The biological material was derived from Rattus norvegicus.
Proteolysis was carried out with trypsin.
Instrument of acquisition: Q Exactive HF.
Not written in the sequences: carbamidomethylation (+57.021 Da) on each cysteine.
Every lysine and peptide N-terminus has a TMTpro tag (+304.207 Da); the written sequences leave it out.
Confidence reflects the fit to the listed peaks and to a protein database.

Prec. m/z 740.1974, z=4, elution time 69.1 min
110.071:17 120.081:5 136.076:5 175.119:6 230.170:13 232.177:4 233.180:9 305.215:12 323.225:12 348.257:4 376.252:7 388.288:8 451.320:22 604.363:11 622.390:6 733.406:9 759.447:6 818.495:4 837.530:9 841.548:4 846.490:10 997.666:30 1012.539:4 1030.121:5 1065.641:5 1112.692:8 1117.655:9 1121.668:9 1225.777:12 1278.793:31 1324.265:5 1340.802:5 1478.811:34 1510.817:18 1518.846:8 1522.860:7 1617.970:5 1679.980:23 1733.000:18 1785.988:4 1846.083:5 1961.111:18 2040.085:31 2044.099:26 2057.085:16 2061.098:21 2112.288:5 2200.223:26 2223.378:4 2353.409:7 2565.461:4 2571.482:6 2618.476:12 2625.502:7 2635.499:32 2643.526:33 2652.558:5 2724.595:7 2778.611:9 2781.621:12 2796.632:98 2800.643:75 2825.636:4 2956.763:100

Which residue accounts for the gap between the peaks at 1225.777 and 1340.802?
Peak-to-peak difference 115.025; matches aspartate (D), residue mass 115.027.

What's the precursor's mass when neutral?
A neutral mass of 2956.760 Da follows from (m/z − 1.00728) × 4.

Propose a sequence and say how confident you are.
ALDEIKPLEDLN(deam)NKK
Probability: 98%

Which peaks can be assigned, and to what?
305.215,whole tag
348.257,a1
376.252,b1
451.320,y1
604.363,b3
733.406,b4
818.495,a5
846.490,b5
997.666,y3
1112.692,y4
1225.777,y5
1278.793,b6
1340.802,y6
1617.970,b9
1679.980,y9
1733.000,b10
1846.083,b11
1961.111,b12
2112.288,y10

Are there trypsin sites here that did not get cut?
Yes: after K14 (1 in all).